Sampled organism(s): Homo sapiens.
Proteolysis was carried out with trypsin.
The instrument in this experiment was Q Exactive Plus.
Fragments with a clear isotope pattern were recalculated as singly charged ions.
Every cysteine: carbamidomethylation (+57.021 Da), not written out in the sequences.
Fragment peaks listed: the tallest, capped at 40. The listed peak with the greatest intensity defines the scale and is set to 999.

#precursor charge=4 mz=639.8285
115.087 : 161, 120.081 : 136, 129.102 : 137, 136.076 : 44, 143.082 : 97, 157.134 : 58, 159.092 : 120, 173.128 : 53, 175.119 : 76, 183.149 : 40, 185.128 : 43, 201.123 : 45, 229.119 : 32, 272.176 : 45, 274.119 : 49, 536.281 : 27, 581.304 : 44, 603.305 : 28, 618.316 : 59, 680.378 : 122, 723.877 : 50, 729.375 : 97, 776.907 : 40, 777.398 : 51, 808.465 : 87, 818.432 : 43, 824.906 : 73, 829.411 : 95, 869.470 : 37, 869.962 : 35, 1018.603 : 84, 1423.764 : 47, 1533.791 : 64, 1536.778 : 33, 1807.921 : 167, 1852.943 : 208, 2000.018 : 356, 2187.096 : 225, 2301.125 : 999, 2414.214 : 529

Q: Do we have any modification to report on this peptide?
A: Nope.

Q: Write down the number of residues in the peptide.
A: Number of residues: 23.

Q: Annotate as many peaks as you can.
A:
* 2301.125 = y20
* 2414.214 = y21
* 2000.018 = y18
* 1852.943 = y17
* 115.087 = a2
* 120.081 = imm. F
* 680.378 = y6
* 159.092 = imm. W
* 729.375 = y19^3
* 143.082 = b2
* 808.465 = y7
* 1018.603 = y9
* 175.119 = y1
* 618.316 = y17^3
* 157.134 = internal-AI-CO
* 1423.764 = y13
* 201.123 = internal-ID-CO
* 581.304 = y5
* 185.128 = internal-AI
* 776.907 = y14^2
* 869.470 = y16^2
* 229.119 = internal-ID

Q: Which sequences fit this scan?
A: AAIDWFDGKEFSGNPIKVSFATR
Posterior probability: 99%

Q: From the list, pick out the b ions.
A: b2.

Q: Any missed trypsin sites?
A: Cleavage did not occur after K9 and K17; the total is 2.

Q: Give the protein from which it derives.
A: RNA-binding protein FUS (FUS, P35637), residues 349 to 371.